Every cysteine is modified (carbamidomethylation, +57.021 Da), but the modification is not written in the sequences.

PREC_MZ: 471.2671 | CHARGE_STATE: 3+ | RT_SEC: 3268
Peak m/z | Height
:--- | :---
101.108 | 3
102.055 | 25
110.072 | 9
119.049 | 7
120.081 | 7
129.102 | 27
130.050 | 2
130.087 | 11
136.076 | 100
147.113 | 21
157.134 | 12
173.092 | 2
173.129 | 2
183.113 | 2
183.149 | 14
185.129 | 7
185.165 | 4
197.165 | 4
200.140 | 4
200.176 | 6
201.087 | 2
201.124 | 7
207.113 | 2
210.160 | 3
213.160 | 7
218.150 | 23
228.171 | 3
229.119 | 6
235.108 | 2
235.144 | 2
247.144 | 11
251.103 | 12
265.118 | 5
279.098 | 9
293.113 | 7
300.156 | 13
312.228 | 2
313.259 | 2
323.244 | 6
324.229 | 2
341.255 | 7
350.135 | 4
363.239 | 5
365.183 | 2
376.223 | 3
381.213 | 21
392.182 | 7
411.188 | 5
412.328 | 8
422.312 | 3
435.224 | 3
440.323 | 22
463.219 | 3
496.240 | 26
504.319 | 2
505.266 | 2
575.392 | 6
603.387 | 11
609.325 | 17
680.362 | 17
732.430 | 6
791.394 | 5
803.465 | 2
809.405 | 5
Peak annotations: y1 (147.113) | y2 (218.150) | y3 (381.213) | y4 (496.240) | y5 (609.325) | y6 (680.362) | y7 (809.405) | b2 (228.171) | b3 (341.255) | b4 (440.323) | b5 (603.387) | b6 (732.430) | b7 (803.465) | y1-H2O (129.102) | y1-NH3 (130.087) | y2-H2O (200.140) | y2-NH3 (201.124) | y7-H2O (791.394) | b2-H2O (210.160) | b3-H2O (323.244) | b3-NH3 (324.229) | b4-H2O (422.312) | a1 (101.108) | a2 (200.176) | a3 (313.259) | a4 (412.328) | a5 (575.392) | AL-CO internal (157.134) | EA-CO internal (173.092) | AL internal (185.129) | VL-CO internal (185.165) | EA internal (201.087) | YA-CO internal (207.113) | VL internal (213.160) | LD internal (229.119) | YA internal (235.108) | DY-CO internal (251.103) | YE-CO internal (265.118) | DY internal (279.098) | YE internal (293.113) | ALD internal (300.156) | VLV internal (312.228) | DYA internal (350.135) | LVY internal (376.223) | VYE internal (392.182) | VYEA internal (463.219) | LVYE internal (505.266) | imm. E (102.055) | imm. Y (136.076)
Best candidate: KVLVYEALDYAK
Est. probability: 99%
Mass error: +2.5 ppm; Explained intensity: 87%; Cleavages seen: 10 of 11; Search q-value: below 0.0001; Measured neutral mass: 1410.779 Da; Residues the ladder does not order: K1-V2

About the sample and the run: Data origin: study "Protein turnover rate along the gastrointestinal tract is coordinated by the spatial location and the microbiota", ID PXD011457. Sample species: Mus musculus. The sample: fraction: SAX fraction pH 3. The peptides result from digestion with trypsin. Fragmentation used: HCD.